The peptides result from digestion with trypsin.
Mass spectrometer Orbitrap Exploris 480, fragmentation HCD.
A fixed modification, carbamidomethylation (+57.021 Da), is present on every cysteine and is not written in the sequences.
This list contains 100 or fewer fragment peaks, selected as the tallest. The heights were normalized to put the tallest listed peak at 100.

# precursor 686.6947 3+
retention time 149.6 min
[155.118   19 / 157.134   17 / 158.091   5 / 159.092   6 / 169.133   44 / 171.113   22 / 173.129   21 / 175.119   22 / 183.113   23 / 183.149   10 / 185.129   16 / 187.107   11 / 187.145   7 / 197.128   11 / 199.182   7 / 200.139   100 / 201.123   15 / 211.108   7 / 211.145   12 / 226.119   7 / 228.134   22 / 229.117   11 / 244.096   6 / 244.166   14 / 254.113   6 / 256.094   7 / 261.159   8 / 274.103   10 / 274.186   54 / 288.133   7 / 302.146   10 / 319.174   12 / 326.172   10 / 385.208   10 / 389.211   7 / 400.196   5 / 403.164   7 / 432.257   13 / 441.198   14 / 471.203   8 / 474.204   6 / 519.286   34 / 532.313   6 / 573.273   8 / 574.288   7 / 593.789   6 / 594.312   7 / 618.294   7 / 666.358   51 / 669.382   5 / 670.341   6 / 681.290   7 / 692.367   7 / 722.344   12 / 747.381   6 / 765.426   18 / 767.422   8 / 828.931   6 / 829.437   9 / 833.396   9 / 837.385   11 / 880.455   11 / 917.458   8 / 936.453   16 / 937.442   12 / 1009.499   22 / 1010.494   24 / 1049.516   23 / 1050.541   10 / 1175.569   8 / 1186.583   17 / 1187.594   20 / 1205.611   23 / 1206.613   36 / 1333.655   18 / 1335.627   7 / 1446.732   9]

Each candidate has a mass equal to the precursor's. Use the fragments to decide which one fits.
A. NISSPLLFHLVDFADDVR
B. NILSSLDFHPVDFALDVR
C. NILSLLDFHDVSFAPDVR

The answer is A, NISSPLLFHLVDFADDVR.

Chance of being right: 99%
Peak assignments: [(158.09, "y1-NH3"), (175.12, "y1"), (200.14, "a2"), (211.11, "b2-NH3"), (228.13, "b2"), (274.19, "y2"), (385.21, "internal ISSP"), (389.21, "y3"), (593.79, "y10²⁺"), (722.34, "y6"), (828.93, "y14²⁺"), (829.44, "y14²⁺+i"), (837.39, "y7"), (936.45, "y8"), (1049.52, "y9"), (1186.58, "y10"), (1187.59, "y10+i"), (1333.66, "y11"), (1446.73, "y12")]